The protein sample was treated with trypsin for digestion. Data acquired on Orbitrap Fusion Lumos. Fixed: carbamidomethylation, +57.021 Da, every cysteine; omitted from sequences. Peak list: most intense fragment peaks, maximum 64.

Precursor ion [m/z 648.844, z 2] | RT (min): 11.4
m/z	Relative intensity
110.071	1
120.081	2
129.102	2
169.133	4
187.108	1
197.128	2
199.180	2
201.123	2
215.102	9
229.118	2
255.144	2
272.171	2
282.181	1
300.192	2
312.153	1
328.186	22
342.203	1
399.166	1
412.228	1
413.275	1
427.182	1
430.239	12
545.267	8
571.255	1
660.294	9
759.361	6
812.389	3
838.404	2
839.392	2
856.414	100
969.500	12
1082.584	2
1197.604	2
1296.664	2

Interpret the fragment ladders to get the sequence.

Given a precursor m/z of 648.844 and a charge of 2+, the neutral mass equals 1295.673 Da.

y series (read from the C-terminus; start 19.018, water plus a proton):
y2 272.171: +253.153 = a gap, perhaps P + R
y4 430.239: +158.068 = a gap, perhaps A + S, or G + T
y5 545.267: +115.028 = D
y6 660.294: +115.027 = D
y7 759.361: +99.067 = V
y8 856.414: +97.053 = P
y9 969.500: +113.086 = L/I
y10 1082.584: +113.084 = L/I
y11 1197.604: +115.020 = D
The gap from the last y ion to the whole peptide (MH+) is 99.08, which corresponds to V

The b-ion series, read from the N-terminus, with a start of 1.007 (one proton):
b2 215.102: +214.095 = a gap, perhaps D + V
b3 328.186: +113.084 = L/I

Reading, N- to C-terminus: VDLLPVDD<158.068><253.153> (unresolved stretches are given as masses). Mass does not tell L from I, so L stands for either.

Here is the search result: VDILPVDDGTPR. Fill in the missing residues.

GT weighs 158.069, for the gap of 158.068.
PR weighs 253.154, for the gap of 253.153.
Peptide mass: 1295.672 Da (calculated).

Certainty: confident
Annotated peaks:
- 169.133: int. PV-CO
- 187.108: a(2)
- 197.128: int. PV
- 201.123: int. DI-CO
- 215.102: b(2)
- 229.118: int. DI
- 255.144: y(2)-NH3
- 272.171: y(2)
- 300.192: a(3)
- 312.153: int. PVD
- 328.186: b(3)
- 342.203: int. DIL
- 412.228: y(4)-H2O
- 427.182: int. PVDD
- 430.239: y(4)
- 545.267: y(5)
- 660.294: y(6)
- 759.361: y(7)
- 838.404: y(8)-H2O
- 839.392: y(8)-NH3
- 856.414: y(8)
- 969.500: y(9)
- 1082.584: y(10)
- 1197.604: y(11)